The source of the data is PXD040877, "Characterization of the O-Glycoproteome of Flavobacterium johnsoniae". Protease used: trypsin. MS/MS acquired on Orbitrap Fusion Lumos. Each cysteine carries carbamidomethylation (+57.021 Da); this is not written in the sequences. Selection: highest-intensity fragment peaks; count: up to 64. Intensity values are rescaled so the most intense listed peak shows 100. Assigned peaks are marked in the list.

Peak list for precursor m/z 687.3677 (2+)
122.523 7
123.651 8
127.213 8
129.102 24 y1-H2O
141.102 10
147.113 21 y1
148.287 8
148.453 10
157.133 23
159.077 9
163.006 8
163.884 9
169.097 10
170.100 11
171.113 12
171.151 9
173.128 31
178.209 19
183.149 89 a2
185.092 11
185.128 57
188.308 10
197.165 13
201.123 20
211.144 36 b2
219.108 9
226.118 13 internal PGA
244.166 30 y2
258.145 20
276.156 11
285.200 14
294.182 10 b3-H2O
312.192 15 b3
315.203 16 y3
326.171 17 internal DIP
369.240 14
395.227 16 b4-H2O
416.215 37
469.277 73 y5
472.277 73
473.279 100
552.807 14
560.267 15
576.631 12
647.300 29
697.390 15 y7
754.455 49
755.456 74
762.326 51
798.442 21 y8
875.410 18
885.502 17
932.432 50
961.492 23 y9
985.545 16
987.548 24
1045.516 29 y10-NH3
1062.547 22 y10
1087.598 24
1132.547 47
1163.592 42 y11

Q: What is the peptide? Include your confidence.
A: PITTYTDIPGAPK
Match probability: 0.99
Runners-up: none

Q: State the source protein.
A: YD repeat protein (Fjoh_0606, A5FMC0), residues 108 to 120.